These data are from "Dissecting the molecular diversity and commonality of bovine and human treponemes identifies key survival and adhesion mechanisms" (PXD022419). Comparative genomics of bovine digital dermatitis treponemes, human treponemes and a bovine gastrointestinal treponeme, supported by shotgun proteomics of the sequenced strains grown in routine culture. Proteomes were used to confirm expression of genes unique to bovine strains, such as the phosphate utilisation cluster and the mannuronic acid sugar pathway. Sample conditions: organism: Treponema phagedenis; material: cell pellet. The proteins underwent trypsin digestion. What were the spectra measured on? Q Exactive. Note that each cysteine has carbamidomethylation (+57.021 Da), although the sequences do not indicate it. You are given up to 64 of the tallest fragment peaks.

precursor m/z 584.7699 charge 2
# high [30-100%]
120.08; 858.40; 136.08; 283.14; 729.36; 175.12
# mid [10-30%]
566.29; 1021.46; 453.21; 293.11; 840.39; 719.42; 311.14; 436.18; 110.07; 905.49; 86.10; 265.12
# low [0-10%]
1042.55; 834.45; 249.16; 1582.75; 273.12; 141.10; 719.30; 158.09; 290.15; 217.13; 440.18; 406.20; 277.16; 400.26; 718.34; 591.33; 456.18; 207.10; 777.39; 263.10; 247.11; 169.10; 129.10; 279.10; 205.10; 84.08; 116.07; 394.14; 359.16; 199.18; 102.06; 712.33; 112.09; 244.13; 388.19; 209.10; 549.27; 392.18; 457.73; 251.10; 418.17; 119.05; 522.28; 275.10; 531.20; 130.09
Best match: FYEYIYDR (99%)
Calculated monoisotopic mass: 1167.5237 Da
Mass error: +1.3 ppm
Explained intensity: 84%
Cleavages seen: 7 of 7
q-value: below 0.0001
Protein match: Ferritin (ftnA, A0A0B7GY71)
Observed mass: 1167.525 Da
Marked peaks:
* 120.08 = imm F
* 858.40 = y6+
* 136.08 = imm Y
* 283.14 = a2+
* 729.36 = y5+
* 175.12 = y1+
* 566.29 = y4+
* 1021.46 = y7+
* 453.21 = y3+
* 293.11 = internal YE
* 840.39 = y6-H2O+
* 311.14 = b2+
* 436.18 = y3-NH3+
* 86.10 = imm L/I
* 265.12 = internal YE-CO
* 249.16 = internal YI-CO
* 273.12 = y2-NH3+
* 158.09 = y1-NH3+
* 290.15 = y2+
* 440.18 = b3+
* 406.20 = internal EYI
* 277.16 = internal YI
* 456.18 = internal YEY
* 279.10 = internal YD
* 102.06 = imm E
* 712.33 = y5-NH3+
* 112.09 = imm R-NH3
* 388.19 = internal EYI-H2O
* 549.27 = y4-NH3+
* 392.18 = internal IYD
* 251.10 = internal YD-CO
* 275.10 = internal YE-H2O
Further peaks fit a co-eluting peptide: APFDMFHADYRPGVK, 3+, precursor 584.28. Ions: b2+ 169.10, y4+ 400.26, y6+ 719.42, y7+ 834.45, y8+ 905.49, y9+ 1042.55, y13+ 1582.75